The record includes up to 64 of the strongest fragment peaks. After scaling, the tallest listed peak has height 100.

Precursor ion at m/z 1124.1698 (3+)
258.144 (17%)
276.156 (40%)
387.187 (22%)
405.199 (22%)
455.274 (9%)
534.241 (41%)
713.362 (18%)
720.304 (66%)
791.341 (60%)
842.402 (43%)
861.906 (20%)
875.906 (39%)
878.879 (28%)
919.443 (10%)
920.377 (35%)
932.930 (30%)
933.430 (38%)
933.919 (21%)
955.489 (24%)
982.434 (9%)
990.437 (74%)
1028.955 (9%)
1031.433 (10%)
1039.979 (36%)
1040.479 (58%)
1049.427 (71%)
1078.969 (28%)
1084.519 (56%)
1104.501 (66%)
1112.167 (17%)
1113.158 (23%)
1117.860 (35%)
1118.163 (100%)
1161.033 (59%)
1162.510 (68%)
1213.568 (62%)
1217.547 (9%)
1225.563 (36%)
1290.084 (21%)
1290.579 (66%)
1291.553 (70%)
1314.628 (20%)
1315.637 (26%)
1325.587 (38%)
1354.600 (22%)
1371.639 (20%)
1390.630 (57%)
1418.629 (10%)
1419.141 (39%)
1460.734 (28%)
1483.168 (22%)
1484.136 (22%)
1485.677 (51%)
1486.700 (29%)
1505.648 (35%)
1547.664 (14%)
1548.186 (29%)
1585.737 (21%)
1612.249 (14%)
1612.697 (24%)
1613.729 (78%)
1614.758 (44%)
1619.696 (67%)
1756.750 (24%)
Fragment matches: [(276.156, "y2"), (405.199, "y3"), (534.241, "y4"), (720.304, "y6"), (791.341, "y7"), (920.377, "y8"), (1049.427, "y9"), (1162.510, "y10"), (1291.553, "y11"), (1390.630, "y12"), (1505.648, "y13"), (1619.696, "y14"), (1756.750, "y15"), (878.879, "y15^2+"), (1078.969, "y19^2+"), (455.274, "b4"), (713.362, "b6"), (842.402, "b7"), (955.489, "b8"), (1084.519, "b9"), (1213.568, "b10"), (1314.628, "b11"), (1371.639, "b12"), (1485.677, "b13"), (1613.729, "b14"), (875.906, "b15^2+"), (932.930, "b16^2+"), (990.437, "b17^2+"), (1039.979, "b18^2+"), (1104.501, "b19^2+"), (1161.033, "b20^2+"), (1225.563, "b21^2+"), (1290.084, "b22^2+"), (1325.587, "b23^2+"), (1418.629, "b25^2+"), (1483.168, "b26^2+"), (1547.664, "b27^2+"), (258.144, "y2-H2O"), (387.187, "y3-H2O"), (1354.600, "b12-NH3"), (1585.737, "a14"), (1118.163, "precursor-NH3^3+"), (933.430, "b16^2+ isotope"), (1040.479, "b18^2+ isotope"), (1290.579, "b22^2+ isotope"), (1315.637, "b11 isotope"), (1419.141, "b25^2+ isotope")]
Peptide: VAQREEELEETGNQHNDVEIEEAGEEEEK via the M+1 peak [probable]
Molecular formula: C136H213N39O61
Theoretical neutral mass: 3368.4764 Da
Backbone bonds with an ion: 22 of 28
Source protein: Pinin (PNN, Q9H307)
Species: Homo sapiens

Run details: The specimen is from Homo sapiens. Sample details: strain: U2OS; treatment: hydroxyurea; time: 2 h; extract: His10-SUMO-2 conjugate purification (denaturing). Enzyme: trypsin. Tandem mass spectra were obtained by HCD.